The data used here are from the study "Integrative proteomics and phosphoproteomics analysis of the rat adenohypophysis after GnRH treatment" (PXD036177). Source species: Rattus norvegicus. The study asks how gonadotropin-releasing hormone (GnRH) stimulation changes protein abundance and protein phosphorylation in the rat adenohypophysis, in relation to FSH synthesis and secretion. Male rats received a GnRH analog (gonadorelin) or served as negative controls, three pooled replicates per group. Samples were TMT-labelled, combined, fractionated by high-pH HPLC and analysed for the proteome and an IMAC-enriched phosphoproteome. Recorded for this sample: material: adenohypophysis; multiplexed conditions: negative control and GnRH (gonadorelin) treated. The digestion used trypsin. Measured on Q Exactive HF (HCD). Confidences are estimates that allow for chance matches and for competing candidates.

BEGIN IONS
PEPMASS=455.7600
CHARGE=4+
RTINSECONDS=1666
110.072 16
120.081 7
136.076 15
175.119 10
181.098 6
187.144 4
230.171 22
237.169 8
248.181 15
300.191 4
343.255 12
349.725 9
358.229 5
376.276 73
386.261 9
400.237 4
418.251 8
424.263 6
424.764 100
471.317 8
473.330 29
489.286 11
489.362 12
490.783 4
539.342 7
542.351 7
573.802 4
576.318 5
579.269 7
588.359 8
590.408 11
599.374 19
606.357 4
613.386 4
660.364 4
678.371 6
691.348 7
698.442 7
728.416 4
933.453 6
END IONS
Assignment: [TMT6plex]-STASDNQPTVTIK[TMT6plex]
Certainty: firm, 99%
Modifications: a TMT 6/10/11-plex tag on the N-terminus and a TMT 6/10/11-plex tag on K13 | Calculated monoisotopic mass: 1819.0093 Da | Error: +0.9 ppm | Share of listed intensity explained: 32% | Backbone bonds with an ion: 8 of 12 | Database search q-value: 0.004 | Protein's organism: Rattus norvegicus | Neutral mass: 1819.011 Da | Order not fixed by the main ion series: S1-T2, N6-Q7, P8-V10
Fragment ions: 376.276: y1, 489.362: y2, 590.408: y3, 418.251: b2, 489.286: b3, 576.318: b4, 691.348: b5, 933.453: b7, 400.237: b2-18, 230.171: tag ion